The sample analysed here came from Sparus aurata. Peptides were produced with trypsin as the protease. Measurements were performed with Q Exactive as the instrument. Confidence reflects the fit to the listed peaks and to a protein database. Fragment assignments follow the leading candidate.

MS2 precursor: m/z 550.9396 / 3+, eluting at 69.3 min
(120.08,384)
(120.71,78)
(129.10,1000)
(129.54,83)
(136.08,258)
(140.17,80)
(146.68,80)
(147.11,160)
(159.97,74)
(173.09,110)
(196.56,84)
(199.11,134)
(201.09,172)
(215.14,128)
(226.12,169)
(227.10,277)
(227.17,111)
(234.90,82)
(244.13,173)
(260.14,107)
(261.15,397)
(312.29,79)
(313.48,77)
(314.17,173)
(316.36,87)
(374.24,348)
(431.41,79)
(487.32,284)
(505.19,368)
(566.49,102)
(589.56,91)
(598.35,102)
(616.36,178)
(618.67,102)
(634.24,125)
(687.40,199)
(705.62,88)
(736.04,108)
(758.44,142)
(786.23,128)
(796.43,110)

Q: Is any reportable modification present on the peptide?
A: None to report.

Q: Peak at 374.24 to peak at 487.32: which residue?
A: The residue matching the gap of 113.08 is leucine or isoleucine (L/I), residue mass 113.08.

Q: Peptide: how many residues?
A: Residues: 14.

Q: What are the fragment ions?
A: y1 +K (147.11), y2 +N (261.15), y3 +L (374.24), y4 +I (487.32), y5 +E (616.36), y6 +A (687.40), y7 +A (758.44), b2 +MK (260.14), y1-H2O (129.10), y2-NH3 (244.13), y5-H2O (598.35), internal-AEI (314.17), internal-PEYD (505.19), imm(Y) (136.08)

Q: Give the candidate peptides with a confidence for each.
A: MKPEYDEAAEILNK, probability 99%

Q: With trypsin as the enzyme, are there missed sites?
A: Missed sites: 0.

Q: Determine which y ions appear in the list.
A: y1, y2, y3, y4, y5, y6 and y7.

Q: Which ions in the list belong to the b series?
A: b2.